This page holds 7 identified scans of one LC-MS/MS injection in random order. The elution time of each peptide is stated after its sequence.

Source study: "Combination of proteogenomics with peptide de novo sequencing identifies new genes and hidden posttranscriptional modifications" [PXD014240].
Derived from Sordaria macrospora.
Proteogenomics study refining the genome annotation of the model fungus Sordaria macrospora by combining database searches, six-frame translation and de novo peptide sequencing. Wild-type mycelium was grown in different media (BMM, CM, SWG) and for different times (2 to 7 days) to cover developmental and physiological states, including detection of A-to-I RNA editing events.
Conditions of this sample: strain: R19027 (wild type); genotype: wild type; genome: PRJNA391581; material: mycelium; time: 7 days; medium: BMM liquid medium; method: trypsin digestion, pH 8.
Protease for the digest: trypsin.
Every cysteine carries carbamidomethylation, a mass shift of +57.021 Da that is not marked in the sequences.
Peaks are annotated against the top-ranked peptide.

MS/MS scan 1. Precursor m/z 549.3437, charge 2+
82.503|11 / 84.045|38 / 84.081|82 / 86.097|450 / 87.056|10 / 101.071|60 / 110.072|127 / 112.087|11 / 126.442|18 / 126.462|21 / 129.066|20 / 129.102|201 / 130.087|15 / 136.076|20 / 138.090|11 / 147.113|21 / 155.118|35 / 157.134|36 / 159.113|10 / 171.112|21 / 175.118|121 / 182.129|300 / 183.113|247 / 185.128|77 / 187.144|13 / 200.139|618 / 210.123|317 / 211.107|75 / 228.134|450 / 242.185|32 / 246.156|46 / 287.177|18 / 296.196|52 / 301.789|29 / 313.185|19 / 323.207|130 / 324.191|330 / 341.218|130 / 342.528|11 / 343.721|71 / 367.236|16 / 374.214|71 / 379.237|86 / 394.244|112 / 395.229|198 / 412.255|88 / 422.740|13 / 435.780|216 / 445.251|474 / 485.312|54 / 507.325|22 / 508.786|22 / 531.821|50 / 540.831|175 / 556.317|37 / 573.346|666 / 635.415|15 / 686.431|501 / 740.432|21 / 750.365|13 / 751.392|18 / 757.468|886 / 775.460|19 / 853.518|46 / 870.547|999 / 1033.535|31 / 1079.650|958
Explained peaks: 175.118 [y1], 246.156 [y2], 374.214 [y3], 445.251 [y4], 573.346 [y5], 287.177 [y5 2+], 686.431 [y6], 343.721 [y6 2+], 757.468 [y7], 379.237 [y7 2+], 870.547 [y8], 435.780 [y8 2+], 485.312 [y9 2+], 228.134 [b2], 341.218 [b3], 412.255 [b4], 556.317 [y5-NH3], 853.518 [y8-NH3], 210.123 [b2-H2O], 211.107 [b2-NH3], 323.207 [b3-H2O], 324.191 [b3-NH3], 394.244 [b4-H2O], 395.229 [b4-NH3], 507.325 [b5-H2O], 101.071 [a1], 200.139 [a2], 540.831 [parent-NH3 2+], 157.134 [internal-IA-CO], 185.128 [internal-IA], 242.185 [internal-LK], 84.045 [Q-NH3 immonium], 84.081 [K-NH3 immonium], 86.097 [L/I immonium], 112.087 [R-NH3 immonium]
Peptide call: QVIALKAQAR, very strong, 99%
Recorded at 14.4 min

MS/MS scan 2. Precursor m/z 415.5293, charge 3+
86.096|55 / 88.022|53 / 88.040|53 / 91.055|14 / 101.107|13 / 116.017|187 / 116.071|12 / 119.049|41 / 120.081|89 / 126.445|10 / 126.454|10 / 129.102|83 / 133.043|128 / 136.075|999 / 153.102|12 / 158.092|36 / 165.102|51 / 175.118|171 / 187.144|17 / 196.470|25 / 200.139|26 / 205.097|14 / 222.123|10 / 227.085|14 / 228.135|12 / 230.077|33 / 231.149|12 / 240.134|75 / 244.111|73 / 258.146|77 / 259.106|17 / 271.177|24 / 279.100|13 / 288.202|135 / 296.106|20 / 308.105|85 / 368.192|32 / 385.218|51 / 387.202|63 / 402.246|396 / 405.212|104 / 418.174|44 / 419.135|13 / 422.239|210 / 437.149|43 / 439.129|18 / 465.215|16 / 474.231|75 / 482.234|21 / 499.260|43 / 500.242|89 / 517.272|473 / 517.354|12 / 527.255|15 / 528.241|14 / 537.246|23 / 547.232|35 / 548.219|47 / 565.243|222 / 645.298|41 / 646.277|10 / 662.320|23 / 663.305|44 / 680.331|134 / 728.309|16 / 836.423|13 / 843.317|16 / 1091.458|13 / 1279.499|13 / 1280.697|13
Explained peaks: 175.118 [y1], 288.202 [y2], 402.246 [y3], 517.272 [y4], 680.331 [y5], 258.146 [b2], 405.212 [b3], 565.243 [b4], 728.309 [b5], 158.092 [y1-NH3], 271.177 [y2-NH3], 385.218 [y3-NH3], 499.260 [y4-H2O], 500.242 [y4-NH3], 662.320 [y5-H2O], 663.305 [y5-NH3], 240.134 [b2-H2O], 387.202 [b3-H2O], 547.232 [b4-H2O], 548.219 [b4-NH3], 101.107 [a1], 537.246 [a4], 200.139 [internal-NL-CO], 228.135 [internal-NL], 230.077 [internal-DN], 308.105 [internal-FC], 419.135 [internal-EFC-H2O], 437.149 [internal-EFC], 439.129 [internal-CYD], 86.096 [L/I immonium], 88.040 [D immonium], 120.081 [F immonium], 133.043 [C(cam) immonium], 136.075 [Y immonium]
Peptide call: KEFCYDNLR, very strong, 99%
Recorded at 21.4 min

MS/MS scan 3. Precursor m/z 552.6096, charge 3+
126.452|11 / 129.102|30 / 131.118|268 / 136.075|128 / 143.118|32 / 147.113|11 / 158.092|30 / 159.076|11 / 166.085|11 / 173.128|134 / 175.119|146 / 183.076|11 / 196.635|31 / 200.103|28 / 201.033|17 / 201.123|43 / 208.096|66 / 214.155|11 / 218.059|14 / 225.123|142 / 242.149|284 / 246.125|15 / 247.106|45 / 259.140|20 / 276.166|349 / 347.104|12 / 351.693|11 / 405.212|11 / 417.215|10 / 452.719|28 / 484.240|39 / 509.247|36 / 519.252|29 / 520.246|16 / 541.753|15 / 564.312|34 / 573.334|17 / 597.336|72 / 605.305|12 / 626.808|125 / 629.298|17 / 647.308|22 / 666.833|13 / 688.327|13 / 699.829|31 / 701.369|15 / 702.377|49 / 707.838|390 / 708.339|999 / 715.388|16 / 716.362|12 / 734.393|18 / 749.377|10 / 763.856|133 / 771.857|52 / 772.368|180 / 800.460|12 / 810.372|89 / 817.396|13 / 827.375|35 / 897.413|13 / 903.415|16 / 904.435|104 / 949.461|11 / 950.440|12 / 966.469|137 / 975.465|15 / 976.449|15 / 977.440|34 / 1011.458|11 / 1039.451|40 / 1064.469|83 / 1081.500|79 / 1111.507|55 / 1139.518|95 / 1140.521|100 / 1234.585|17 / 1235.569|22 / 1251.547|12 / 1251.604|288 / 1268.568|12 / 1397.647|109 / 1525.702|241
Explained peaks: 175.119 [y1], 276.166 [y2], 519.252 [y4], 647.308 [y5], 810.372 [y6], 966.469 [y7], 1081.500 [y8], 707.838 [y11 2+], 771.857 [y12 2+], 242.149 [b2], 405.212 [b3], 1251.604 [b10], 158.092 [y1-NH3], 259.140 [y2-NH3], 629.298 [y5-H2O], 1064.469 [y8-NH3], 1397.647 [y11-NH3], 1525.702 [y12-NH3], 225.123 [b2-NH3], 1234.585 [b10-NH3], 214.155 [a2], 136.075 [Y immonium]
Peptide call: IQYGIDRYQNETR, very strong, 99%
Recorded at 24.8 min

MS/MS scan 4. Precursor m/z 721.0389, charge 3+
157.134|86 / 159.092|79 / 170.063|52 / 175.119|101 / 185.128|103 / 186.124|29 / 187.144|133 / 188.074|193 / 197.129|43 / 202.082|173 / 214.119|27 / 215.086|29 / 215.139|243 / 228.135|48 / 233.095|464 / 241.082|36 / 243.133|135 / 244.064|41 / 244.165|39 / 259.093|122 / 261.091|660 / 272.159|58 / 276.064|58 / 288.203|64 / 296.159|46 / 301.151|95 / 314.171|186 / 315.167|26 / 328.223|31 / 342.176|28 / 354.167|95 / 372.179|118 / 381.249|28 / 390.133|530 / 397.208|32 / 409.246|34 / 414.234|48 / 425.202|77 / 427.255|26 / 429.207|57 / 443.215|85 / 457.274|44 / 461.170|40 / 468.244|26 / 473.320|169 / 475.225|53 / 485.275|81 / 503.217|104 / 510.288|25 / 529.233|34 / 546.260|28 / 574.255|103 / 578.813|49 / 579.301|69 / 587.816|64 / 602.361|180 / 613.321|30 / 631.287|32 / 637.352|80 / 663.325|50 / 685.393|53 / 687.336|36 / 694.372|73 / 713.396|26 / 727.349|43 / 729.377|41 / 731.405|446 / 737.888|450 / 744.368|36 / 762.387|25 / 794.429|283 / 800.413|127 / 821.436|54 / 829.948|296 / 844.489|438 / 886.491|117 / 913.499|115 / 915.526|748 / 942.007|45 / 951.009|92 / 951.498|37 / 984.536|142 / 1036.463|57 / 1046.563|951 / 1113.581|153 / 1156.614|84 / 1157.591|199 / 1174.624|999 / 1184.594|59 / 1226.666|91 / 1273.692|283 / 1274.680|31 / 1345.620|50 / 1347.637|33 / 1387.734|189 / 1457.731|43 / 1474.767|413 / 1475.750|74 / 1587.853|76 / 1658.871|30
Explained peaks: 175.119 [y1], 288.203 [y2], 473.320 [y4], 602.361 [y5], 731.405 [y6], 844.489 [y7], 915.526 [y8], 1046.563 [y9], 1174.624 [y10], 587.816 [y10 2+], 1273.692 [y11], 637.352 [y11 2+], 1387.734 [y12], 694.372 [y12 2+], 1474.767 [y13], 737.888 [y13 2+], 1587.853 [y14], 794.429 [y14 2+], 829.948 [y15 2+], 886.491 [y16 2+], 951.009 [y17 2+], 261.091 [b2], 390.133 [b3], 503.217 [b4], 574.255 [b5], 687.336 [b6], 713.396 [y6-H2O], 414.234 [y7-NH3 2+], 1156.614 [y10-H2O], 1157.591 [y10-NH3], 578.813 [y10-H2O 2+], 579.301 [y10-NH3 2+], 1457.731 [y13-NH3], 729.377 [y13-NH3 2+], 821.436 [y15-NH3 2+], 942.007 [y17-H2O 2+], 233.095 [a2], 475.225 [a4], 546.260 [a5], 157.134 [internal-LA-CO], 185.128 [internal-LA], 186.124 [internal-GK], 202.082 [internal-SN], 214.119 [internal-NV], 215.139 [internal-EL-CO], 228.135 [internal-VQ], 241.082 [internal-EE-H2O], 243.133 [internal-EL], 259.093 [internal-EE], 272.159 [internal-AIS], 296.159 [internal-ELA-H2O], 301.151 [internal-SNV], 314.171 [internal-ELA], 315.167 [internal-ISN], 342.176 [internal-NVQ], 354.167 [internal-EEL-H2O], 372.179 [internal-EEL], 427.255 [internal-ELAI], 429.207 [internal-SNVQ], 443.215 [internal-EELA]
Peptide call: MEELAISNVQMAIEEGKLR, very strong, 99%
Recorded at 68.7 min

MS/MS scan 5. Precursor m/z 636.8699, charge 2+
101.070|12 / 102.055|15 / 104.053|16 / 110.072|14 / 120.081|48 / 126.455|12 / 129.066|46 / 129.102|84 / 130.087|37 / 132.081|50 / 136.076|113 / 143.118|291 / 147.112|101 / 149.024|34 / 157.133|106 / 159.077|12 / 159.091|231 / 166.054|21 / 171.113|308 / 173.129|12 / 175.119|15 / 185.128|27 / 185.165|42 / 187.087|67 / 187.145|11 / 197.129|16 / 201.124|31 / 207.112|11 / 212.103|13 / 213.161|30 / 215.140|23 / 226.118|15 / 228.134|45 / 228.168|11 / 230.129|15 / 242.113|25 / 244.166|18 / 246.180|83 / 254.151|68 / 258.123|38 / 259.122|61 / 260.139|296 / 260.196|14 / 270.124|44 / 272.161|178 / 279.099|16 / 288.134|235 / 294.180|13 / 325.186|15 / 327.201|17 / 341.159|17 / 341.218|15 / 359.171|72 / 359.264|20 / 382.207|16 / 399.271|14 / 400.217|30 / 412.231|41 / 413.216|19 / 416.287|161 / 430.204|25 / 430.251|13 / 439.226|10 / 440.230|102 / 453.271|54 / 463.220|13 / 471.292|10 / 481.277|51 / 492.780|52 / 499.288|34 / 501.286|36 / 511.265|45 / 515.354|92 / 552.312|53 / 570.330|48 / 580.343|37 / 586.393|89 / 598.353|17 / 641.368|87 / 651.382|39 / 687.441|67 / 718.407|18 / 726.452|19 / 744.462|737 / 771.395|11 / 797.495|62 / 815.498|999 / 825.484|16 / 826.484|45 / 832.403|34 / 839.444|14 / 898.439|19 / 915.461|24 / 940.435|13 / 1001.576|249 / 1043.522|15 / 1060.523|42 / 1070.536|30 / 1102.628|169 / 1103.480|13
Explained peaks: 147.112 [y1], 246.180 [y2], 359.264 [y3], 416.287 [y4], 515.354 [y5], 586.393 [y6], 687.441 [y7], 744.462 [y8], 815.498 [y9], 1001.576 [y10], 501.286 [y10 2+], 1102.628 [y11], 171.113 [b2], 272.161 [b3], 129.102 [y1-H2O], 130.087 [y1-NH3], 726.452 [y8-H2O], 797.495 [y9-H2O], 492.780 [y10-NH3 2+], 254.151 [b3-H2O], 440.230 [b4-H2O], 511.265 [b5-H2O], 839.444 [b9-H2O], 143.118 [a2], 244.166 [a3], 101.070 [internal-AG-CO], 129.066 [internal-AG], 159.077 [internal-GT], 173.129 [internal-VT-CO], 185.165 [internal-LV-CO], 201.124 [internal-VT], 213.161 [internal-LV], 228.134 [internal-AVG], 230.129 [internal-WA-CO], 258.123 [internal-WA], 260.139 [internal-TW-CO], 270.124 [internal-TW-H2O], 288.134 [internal-TW], 341.159 [internal-TWA-H2O], 341.218 [internal-AVGL], 359.171 [internal-TWA], 159.091 [W immonium]
Peptide call: AVTWAGTAVGLVK, very strong, 99%
Recorded at 57.7 min

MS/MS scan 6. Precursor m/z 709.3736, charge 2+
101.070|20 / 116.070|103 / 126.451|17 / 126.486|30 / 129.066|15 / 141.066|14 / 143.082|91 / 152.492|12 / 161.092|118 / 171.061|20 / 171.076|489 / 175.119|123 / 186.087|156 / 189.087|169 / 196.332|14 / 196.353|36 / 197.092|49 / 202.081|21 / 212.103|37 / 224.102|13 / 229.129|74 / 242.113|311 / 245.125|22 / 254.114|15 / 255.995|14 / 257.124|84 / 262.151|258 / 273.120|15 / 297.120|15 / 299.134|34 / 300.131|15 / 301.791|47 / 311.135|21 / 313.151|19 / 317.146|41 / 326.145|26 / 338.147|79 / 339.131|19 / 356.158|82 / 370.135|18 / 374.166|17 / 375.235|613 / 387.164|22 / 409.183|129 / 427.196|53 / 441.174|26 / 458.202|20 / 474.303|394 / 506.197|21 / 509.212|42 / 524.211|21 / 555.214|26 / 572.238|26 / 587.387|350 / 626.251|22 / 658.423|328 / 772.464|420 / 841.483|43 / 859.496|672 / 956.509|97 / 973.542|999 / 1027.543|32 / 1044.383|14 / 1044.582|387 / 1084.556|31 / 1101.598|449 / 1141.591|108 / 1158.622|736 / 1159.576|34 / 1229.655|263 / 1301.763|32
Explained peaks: 175.119 [y1], 262.151 [y2], 375.235 [y3], 474.303 [y4], 587.387 [y5], 658.423 [y6], 772.464 [y7], 859.496 [y8], 973.542 [y9], 1044.582 [y10], 1101.598 [y11], 1158.622 [y12], 1229.655 [y13], 189.087 [b2], 317.146 [b4], 374.166 [b5], 245.125 [y2-NH3], 841.483 [y8-H2O], 956.509 [y9-NH3], 1027.543 [y10-NH3], 1141.591 [y12-NH3], 171.076 [b2-H2O], 242.113 [b3-H2O], 299.134 [b4-H2O], 356.158 [b5-H2O], 427.196 [b6-H2O], 161.092 [a2], 101.070 [internal-AG-CO], 129.066 [internal-AG], 186.087 [internal-AN], 202.081 [internal-NS], 257.124 [internal-AGGA], 273.120 [internal-ANS], 300.131 [internal-GGAN], 387.164 [internal-ANSN]
Peptide call: STAGGANSNALVLSR, very strong, 99%
Recorded at 28.9 min

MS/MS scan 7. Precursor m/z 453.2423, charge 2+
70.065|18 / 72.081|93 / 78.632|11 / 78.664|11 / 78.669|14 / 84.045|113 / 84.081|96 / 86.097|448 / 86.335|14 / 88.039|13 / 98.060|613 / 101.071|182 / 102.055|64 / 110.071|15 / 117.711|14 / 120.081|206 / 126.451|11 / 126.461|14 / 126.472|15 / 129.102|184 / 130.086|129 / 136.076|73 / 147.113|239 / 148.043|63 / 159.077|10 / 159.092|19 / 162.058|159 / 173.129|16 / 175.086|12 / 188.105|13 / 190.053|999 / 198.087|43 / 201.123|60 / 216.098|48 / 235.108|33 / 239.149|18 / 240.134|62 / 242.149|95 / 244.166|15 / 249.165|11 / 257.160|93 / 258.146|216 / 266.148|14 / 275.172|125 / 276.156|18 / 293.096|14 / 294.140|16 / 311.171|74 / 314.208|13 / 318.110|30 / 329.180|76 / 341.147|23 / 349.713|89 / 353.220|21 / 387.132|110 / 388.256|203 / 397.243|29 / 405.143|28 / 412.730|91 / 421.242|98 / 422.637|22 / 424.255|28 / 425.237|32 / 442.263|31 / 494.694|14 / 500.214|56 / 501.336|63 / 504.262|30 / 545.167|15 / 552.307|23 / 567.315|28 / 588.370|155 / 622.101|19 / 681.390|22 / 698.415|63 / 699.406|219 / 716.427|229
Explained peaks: 147.113 [y1], 275.172 [y2], 388.256 [y3], 501.336 [y4], 588.370 [y5], 716.427 [y6], 190.053 [b1], 318.110 [b2], 405.143 [b3], 129.102 [y1-H2O], 130.086 [y1-NH3], 257.160 [y2-H2O], 258.146 [y2-NH3], 698.415 [y6-H2O], 699.406 [y6-NH3], 349.713 [y6-H2O 2+], 341.147 [b3-CH4SO], 387.132 [b3-H2O], 500.214 [b4-H2O], 567.315 [b5-CH4SO], 162.058 [a1], 421.242 [parent-CH4SO 2+], 173.129 [internal-SI-CO], 198.087 [internal-QS-H2O], 201.123 [internal-SI], 216.098 [internal-QS], 242.149 [internal-LQ], 311.171 [internal-QSI-H2O], 314.208 [internal-SIL], 329.180 [internal-QSI], 442.263 [internal-QSIL], 84.045 [Q-NH3 immonium], 84.081 [K-NH3 immonium], 86.097 [L/I immonium], 101.071 [Q immonium]
Peptide call: (+42.01)-M(+15.99)QSILQK, very strong, 99%
Recorded at 55.7 min